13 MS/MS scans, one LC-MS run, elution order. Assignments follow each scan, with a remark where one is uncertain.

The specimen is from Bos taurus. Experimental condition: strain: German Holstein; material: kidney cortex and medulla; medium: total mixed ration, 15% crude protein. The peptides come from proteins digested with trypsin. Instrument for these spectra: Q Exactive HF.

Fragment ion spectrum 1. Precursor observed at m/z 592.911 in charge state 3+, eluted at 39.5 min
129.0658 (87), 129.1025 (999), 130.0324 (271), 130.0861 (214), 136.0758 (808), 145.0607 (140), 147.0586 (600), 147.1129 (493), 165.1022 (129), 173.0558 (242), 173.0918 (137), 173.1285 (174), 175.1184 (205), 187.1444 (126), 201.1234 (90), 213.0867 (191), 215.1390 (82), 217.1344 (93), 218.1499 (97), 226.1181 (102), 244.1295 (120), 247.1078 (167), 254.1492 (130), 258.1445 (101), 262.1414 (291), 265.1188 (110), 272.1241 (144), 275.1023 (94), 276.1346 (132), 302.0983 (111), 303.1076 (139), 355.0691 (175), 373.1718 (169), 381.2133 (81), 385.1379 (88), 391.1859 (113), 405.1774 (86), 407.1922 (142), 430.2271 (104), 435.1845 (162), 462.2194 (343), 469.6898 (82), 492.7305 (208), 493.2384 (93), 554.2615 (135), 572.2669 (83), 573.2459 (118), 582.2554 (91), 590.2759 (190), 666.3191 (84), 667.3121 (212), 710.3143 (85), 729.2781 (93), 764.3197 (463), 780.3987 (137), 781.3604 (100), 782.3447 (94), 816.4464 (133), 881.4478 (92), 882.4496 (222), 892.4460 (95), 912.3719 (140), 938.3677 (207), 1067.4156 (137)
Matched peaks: 129.1025: y1-H2O, 130.0861: y1-NH3, 136.0758: immonium Y, 147.1129: y1, 244.1295: y2-H2O, 262.1414: y2, 272.1241: internal N(+0.98)GV, 373.1718: y3-H2O, 391.1859: y3, 405.1774: internal FQE, 407.1922: a4, 435.1845: b4, 462.2194: y4, 469.6898: y7^2, 554.2615: a5, 572.2669: y5-H2O, 573.2459: y5-NH3, 582.2554: b5, 590.2759: y5, 710.3143: b6, 764.3197: y6, 938.3677: y7, 1067.4156: y8
Interpretation: YN(+0.98)GVFQEC(+71.04)C(+71.04)QAEDK (confidence 98%)
Explained intensity: 49% | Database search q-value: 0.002

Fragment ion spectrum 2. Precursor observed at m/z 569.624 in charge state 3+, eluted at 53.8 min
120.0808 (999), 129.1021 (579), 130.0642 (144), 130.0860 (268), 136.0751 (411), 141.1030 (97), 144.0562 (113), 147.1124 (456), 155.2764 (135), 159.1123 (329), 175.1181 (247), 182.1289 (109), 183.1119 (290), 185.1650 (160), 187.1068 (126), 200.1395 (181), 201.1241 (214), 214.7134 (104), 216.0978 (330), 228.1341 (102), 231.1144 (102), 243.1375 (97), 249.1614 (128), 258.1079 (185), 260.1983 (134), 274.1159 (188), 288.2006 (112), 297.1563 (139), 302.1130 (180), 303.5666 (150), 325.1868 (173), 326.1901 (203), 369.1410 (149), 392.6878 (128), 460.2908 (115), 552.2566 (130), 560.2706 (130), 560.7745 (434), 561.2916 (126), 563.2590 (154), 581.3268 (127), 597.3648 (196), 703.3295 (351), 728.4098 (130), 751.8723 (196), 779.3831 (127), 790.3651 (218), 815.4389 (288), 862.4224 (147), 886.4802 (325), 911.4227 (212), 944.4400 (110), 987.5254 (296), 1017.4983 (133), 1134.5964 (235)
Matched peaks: 120.0808: immonium F, 129.1021: y1-H2O, 130.0860: y1-NH3, 147.1124: y1, 159.1123: a2, 187.1068: b2, 260.1983: y2, 297.1563: b3-H2O, 597.3648: y5, 728.4098: y6, 751.8723: y13-NH3^2, 815.4389: y7, 886.4802: y8, 987.5254: y9, 1134.5964: y10
Interpretation: VSQEQFTASMSHLLK selected as M+1 (confidence 99%)
Explained intensity: 40% | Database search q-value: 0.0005

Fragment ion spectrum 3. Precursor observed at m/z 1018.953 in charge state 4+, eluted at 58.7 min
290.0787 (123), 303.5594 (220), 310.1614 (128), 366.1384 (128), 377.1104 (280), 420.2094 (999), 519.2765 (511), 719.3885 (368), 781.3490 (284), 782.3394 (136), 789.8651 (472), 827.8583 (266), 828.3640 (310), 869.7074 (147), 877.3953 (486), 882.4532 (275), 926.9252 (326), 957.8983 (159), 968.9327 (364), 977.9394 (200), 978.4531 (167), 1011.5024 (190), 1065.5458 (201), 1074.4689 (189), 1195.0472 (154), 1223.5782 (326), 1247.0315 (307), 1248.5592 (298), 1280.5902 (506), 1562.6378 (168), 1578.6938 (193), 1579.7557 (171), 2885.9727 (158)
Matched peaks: 290.0787: internal C(+71.04)D, 377.1104: internal SC(+71.04)D, 420.2094: y4, 519.2765: y5, 719.3885: y7, 781.3490: y15-NH3^2, 789.8651: y15^2, 827.8583: b13^2, 828.3640: b13^2 iso1, 877.3953: b14^2, 882.4532: y8, 926.9252: b15^2, 968.9327: b16-NH3^2, 1011.5024: y9, 1223.5782: y11, 1247.0315: b20^2, 1248.5592: b10, 1280.5902: y12
Interpretation: YTNNHKDVFEYNEVVTYSC(+71.04)DPSNGPDEYSLVGESK selected as M+2 (confidence 90%)
Explained intensity: 73% | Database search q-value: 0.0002

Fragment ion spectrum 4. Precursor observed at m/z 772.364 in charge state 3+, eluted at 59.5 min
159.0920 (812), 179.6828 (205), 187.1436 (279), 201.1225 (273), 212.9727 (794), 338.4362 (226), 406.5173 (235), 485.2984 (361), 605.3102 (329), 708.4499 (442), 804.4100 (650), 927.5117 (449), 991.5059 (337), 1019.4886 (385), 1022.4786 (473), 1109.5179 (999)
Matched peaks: 159.0920: immonium W, 804.4100: y7, 1019.4886: b10, 1022.4786: y9, 1109.5179: y10
Interpretation: QDKAEAFASAWSSMGQETIEK selected as M+1 (confidence 60%)

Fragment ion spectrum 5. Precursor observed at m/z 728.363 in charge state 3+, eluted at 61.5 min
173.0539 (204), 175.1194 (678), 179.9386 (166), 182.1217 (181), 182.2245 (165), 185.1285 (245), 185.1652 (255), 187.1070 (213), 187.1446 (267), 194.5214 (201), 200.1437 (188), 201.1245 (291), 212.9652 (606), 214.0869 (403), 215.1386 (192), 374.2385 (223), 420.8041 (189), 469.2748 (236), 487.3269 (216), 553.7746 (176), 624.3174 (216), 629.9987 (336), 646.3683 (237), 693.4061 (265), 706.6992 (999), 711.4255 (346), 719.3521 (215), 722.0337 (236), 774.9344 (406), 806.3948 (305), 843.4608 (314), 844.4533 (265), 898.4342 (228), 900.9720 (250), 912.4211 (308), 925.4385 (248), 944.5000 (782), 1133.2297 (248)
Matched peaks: 175.1194: y1, 629.9987: y16^3, 646.3683: y6, 693.4061: y12^2, 706.6992: precursor-CH4SO^3, 722.0337: precursor-H2O^3, 774.9344: y13^2, 843.4608: y14^2, 900.9720: y15^2, 944.5000: y16^2
Interpretation: FM(+15.99)SDHYLEVLREPAVFGR selected as M+1 (confidence 90%)
Explained intensity: 39% | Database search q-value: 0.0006

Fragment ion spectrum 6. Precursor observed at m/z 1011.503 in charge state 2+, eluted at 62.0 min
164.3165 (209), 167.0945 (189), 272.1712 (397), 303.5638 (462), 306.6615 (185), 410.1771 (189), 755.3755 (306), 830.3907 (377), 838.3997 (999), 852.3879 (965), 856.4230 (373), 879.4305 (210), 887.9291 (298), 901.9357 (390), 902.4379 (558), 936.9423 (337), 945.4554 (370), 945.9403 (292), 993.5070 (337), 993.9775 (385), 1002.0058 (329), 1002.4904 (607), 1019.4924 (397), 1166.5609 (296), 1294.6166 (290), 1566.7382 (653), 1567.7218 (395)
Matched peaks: 410.1771: internal NTGH, 755.3755: b6, 838.3997: y8-NH3, 852.3879: b14^2, 856.4230: b7, 901.9357: b15^2, 902.4379: b15^2 iso1, 936.9423: b16-NH3^2, 945.4554: b16^2, 1002.0058: precursor-H2O^2, 1002.4904: y9, 1019.4924: b8, 1166.5609: b9, 1294.6166: b10, 1566.7382: b13
Interpretation: RPSEWVTYFQNTGHVSL selected as M+1 (confidence 99%)
Explained intensity: 65% | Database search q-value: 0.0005

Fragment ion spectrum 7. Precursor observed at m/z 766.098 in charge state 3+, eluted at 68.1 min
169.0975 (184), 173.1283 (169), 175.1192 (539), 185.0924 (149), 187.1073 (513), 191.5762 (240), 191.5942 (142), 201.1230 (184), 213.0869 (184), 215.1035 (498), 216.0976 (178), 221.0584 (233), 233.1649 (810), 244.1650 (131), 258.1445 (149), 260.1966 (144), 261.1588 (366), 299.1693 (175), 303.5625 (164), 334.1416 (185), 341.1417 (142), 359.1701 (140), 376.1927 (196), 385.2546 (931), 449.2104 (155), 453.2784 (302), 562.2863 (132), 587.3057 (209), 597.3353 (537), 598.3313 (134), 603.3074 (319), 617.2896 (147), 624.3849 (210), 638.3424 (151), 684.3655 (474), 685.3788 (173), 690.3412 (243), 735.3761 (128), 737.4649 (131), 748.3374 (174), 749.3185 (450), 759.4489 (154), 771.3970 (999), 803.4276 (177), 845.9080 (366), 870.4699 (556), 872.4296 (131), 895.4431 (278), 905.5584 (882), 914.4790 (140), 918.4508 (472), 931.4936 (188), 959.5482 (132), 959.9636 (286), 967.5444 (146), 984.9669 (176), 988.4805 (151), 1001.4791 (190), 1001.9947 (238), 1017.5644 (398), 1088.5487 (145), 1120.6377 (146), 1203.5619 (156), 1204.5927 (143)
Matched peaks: 233.1649: a2, 244.1650: y4^2, 260.1966: y2, 261.1588: b2, 453.2784: y8^2, 562.2863: b5, 624.3849: y5, 735.3761: b13-NH3^2, 737.4649: y6, 905.5584: y8, 1017.5644: y18^2, 1120.6377: y10
Interpretation: IFTEALEKLESQPAIHQVLK selected as M+2 (confidence 90%)
Explained intensity: 22% | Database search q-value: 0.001

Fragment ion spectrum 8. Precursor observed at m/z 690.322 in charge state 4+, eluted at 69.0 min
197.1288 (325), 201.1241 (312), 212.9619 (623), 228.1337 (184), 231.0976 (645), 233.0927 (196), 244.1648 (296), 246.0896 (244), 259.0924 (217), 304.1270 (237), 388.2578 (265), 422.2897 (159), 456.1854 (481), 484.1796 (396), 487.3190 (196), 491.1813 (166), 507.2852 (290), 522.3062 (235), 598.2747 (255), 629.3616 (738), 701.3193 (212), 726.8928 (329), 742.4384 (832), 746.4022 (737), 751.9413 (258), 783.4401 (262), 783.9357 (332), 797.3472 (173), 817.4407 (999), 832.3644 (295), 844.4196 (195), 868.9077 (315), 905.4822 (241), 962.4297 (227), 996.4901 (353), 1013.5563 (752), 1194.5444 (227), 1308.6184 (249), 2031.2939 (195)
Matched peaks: 228.1337: internal VAG, 233.0927: b2, 244.1648: y5^2, 388.2578: y4, 487.3190: y5, 491.1813: b4, 507.2852: y11^2, 701.3193: b6, 746.4022: y8, 817.4407: y9, 832.3644: b7, 1013.5563: y11
Interpretation: MTEEPLMC(+71.04)AYC(+71.04)VTEPVAGSDVAGIK selected as M+2 (confidence 90%)
Explained intensity: 34% | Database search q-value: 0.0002

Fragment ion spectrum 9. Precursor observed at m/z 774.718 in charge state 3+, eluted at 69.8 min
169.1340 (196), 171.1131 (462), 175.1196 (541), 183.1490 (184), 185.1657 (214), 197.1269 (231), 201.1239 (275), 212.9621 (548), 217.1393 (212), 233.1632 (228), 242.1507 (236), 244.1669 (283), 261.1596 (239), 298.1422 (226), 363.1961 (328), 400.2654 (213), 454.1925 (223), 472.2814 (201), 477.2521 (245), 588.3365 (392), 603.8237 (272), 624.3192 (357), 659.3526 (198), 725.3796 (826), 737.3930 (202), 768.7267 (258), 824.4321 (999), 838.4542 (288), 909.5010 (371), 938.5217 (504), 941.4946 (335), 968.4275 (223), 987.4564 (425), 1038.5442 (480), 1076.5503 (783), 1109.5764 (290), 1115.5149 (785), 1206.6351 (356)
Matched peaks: 175.1196: y1, 298.1422: internal PAE, 363.1961: y5^2, 588.3365: y4, 603.8237: y10^2, 725.3796: y5, 838.4542: y6, 909.5010: y7, 987.4564: b8, 1038.5442: y8, 1109.5764: y9, 1115.5149: b9, 1206.6351: y10
Interpretation: ETARIDWDQPAEAIHNWIR selected as M+1 (confidence 99%)
Explained intensity: 41% | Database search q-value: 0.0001

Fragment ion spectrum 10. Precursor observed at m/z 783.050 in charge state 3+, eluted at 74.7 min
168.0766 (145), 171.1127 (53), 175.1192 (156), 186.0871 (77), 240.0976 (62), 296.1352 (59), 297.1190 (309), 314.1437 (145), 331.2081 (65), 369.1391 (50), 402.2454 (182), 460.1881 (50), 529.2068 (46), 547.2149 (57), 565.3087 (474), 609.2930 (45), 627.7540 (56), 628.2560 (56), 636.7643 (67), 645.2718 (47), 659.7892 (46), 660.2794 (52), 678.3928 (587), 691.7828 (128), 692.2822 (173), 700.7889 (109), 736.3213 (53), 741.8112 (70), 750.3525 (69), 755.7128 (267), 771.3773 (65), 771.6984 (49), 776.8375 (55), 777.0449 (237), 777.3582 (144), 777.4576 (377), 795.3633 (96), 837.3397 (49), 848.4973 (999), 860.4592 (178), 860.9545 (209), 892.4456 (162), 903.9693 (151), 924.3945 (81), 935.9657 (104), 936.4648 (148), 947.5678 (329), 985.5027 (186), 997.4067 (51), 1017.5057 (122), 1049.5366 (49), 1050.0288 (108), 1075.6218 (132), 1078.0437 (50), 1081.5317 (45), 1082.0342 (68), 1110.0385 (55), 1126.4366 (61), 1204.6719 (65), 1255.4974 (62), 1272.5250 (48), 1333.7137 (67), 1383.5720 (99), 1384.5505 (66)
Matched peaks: 168.0766: b2-H2O, 171.1127: internal VA, 175.1192: y1, 186.0871: b2, 296.1352: b3-H2O, 297.1190: b3-NH3, 314.1437: b3, 331.2081: y3, 402.2454: y4, 460.1881: b4-NH3, 547.2149: b5-NH3, 565.3087: y5, 678.3928: y6, 777.0449: precursor-H2O^3, 777.4576: y7, 848.4973: y8, 860.4592: y16-CH4SO^2, 860.9545: y16-CH4SO^2 iso1, 892.4456: y16^2, 903.9693: y17-CH4SO^2, 935.9657: y17^2, 936.4648: y17^2 iso1, 947.5678: y9, 985.5027: y18-CH4SO^2, 1017.5057: y18^2, 1049.5366: y19-CH4SO^2, 1075.6218: y10, 1078.0437: y20-CH4SO^2, 1081.5317: y19^2, 1082.0342: y19^2 iso1, 1110.0385: y20^2, 1126.4366: b10-NH3, 1204.6719: y11, 1255.4974: b11-NH3, 1272.5250: b11
Interpretation: QGQYSPM(+15.99)AIEEQVAVIYAGVR, carrying a sodium ion in place of a proton (+21.982 Da) at an undetermined site (confidence 90%)

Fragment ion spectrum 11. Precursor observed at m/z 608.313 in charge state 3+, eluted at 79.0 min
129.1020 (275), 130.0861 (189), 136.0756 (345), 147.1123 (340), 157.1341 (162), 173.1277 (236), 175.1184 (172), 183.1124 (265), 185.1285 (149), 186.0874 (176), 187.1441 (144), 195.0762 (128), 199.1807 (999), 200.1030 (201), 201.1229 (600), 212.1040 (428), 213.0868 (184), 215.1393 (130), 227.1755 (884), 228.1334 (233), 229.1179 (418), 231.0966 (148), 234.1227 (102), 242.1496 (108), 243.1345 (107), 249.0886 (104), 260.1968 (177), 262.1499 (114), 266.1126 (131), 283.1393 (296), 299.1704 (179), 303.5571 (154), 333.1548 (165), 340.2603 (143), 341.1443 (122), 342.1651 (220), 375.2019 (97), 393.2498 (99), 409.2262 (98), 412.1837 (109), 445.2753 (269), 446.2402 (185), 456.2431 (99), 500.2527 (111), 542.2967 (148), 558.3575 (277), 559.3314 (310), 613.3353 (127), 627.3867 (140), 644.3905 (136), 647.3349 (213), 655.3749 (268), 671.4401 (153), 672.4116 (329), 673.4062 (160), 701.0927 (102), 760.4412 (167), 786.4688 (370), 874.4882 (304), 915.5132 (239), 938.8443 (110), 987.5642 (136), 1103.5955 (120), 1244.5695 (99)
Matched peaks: 129.1020: y1-H2O, 130.0861: y1-NH3, 147.1123: y1, 201.1229: a2, 229.1179: b2, 260.1968: y2, 299.1704: internal LNA, 445.2753: y4, 456.2431: internal DLLN, 558.3575: y5, 671.4401: y6, 786.4688: y7, 915.5132: y8, 1103.5955: y10
Interpretation: LDLETM(+15.99)STEDLLNALK selected as M+1 (confidence 99%)
Explained intensity: 27% | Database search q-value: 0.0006

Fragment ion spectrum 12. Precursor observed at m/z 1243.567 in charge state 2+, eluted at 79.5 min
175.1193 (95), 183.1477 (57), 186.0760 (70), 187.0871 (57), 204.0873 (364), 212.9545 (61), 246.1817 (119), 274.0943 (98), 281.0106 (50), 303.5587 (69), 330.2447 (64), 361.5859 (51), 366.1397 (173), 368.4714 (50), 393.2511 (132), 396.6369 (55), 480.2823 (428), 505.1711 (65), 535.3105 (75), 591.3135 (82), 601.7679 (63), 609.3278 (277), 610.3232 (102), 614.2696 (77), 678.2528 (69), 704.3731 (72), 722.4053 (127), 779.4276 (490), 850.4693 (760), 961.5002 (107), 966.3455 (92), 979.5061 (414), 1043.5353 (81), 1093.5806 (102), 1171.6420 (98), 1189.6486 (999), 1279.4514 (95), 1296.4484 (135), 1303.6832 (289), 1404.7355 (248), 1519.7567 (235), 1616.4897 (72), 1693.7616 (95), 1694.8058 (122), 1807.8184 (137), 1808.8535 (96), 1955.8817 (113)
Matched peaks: 246.1817: y2, 393.2511: y3, 480.2823: y4, 505.1711: internal NC(+71.04)DT, 591.3135: y5-H2O, 609.3278: y5, 678.2528: b6, 722.4053: y6, 779.4276: y7, 850.4693: y8, 961.5002: y9-H2O, 966.3455: b8, 979.5061: y9, 1171.6420: y11-H2O, 1189.6486: y11, 1279.4514: b11-NH3, 1296.4484: b11, 1303.6832: y12, 1404.7355: y13, 1519.7567: y14, 1807.8184: y16
Interpretation: AWGSEM(+15.99)NC(+71.04)DTNPLEAGLESFVK selected as M+1 (confidence 80%); else AW(+15.99)GSEMNC(+71.04)DTNPLEAGLESFVK selected as M+1 (confidence 5%)

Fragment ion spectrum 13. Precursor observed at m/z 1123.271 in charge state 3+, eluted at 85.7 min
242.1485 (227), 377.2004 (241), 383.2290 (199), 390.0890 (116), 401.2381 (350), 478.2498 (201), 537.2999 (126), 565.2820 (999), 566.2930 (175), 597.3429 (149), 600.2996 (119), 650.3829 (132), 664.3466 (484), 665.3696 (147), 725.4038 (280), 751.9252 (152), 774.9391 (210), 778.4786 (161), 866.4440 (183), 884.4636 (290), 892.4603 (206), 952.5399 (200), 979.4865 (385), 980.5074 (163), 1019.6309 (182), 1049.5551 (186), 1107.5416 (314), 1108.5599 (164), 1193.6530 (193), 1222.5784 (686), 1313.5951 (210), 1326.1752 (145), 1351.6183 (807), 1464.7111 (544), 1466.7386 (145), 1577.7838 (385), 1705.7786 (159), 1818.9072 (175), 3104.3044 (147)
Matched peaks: 242.1485: internal LQ, 377.2004: y3, 383.2290: b4-H2O, 401.2381: b4, 478.2498: y4, 537.2999: b6-H2O, 565.2820: y5, 650.3829: b7-H2O, 664.3466: y6, 884.4636: b9, 892.4603: y8, 979.4865: y9, 1107.5416: y10, 1193.6530: y21^2, 1222.5784: y11, 1351.6183: y12, 1464.7111: y13, 1577.7838: y14, 1818.9072: y16
Interpretation: LSLSPGLSEPVLQQVLQLLEDQSDIVSTTEK selected as M+1 (confidence 98%)
Explained intensity: 67% | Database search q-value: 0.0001